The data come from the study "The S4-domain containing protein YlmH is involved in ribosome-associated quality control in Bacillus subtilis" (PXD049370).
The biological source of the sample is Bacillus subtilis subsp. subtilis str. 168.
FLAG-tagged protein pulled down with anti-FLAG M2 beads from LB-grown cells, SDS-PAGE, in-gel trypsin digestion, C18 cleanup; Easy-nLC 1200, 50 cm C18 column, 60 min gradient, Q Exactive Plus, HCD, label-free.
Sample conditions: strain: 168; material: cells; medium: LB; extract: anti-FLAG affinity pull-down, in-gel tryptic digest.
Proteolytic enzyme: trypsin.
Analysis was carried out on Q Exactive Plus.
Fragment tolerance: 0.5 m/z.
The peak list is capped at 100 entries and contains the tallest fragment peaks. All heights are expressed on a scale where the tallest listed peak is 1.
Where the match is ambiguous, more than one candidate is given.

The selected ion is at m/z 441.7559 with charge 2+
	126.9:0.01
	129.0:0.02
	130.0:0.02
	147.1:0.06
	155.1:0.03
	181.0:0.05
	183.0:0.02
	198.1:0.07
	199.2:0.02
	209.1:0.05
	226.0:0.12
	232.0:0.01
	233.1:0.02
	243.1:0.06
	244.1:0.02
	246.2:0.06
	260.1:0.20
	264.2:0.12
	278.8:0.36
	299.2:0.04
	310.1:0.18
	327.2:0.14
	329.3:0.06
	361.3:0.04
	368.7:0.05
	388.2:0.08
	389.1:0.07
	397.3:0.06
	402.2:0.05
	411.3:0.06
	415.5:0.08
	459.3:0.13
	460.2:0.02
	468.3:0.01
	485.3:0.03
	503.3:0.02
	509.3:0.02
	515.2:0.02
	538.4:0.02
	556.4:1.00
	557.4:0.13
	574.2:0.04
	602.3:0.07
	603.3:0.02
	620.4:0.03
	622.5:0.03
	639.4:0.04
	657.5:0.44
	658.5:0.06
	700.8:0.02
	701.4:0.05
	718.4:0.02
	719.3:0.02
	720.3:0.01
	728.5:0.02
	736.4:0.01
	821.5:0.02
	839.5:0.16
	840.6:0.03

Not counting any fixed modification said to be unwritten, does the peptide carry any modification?
Affirmative: an acetaldehyde adduct on the N-terminus.

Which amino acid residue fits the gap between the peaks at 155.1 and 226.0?
Spacing 70.9 -> alanine (A), residue mass 71.0.

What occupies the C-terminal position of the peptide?
That is lysine (K).

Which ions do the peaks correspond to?
147.1: y1 +K | 246.2: y2 +V | 402.2: y4 +GV | 459.3: y5 +G | 556.4: y6 +P | 278.8: y6 2+ | 657.5: y7 +T | 329.3: y7 2+ | 155.1: b1 +[Delta:H(2)C(2)]-Q | 226.0: b2 +A | 327.2: b3 +T | 736.4: b8 | 639.4: y7-H2O | 209.1: b2-NH3 | 310.1: b3-NH3 | 620.4: b7-NH3 | 198.1: a2 | 299.2: a3 | 460.2: y5 isotope | 557.4: y6 isotope | 658.5: y7 isotope

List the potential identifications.
#1 [Delta:H(2)C(2)]-QATPGGVVK (0.85)

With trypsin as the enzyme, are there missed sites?
Zero.

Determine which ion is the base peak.
m/z 556.4 = y6; the last 6 residues (PGGVVK), charge 1+.

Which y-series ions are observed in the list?
y1, y2, y4, y5, y6 and y7.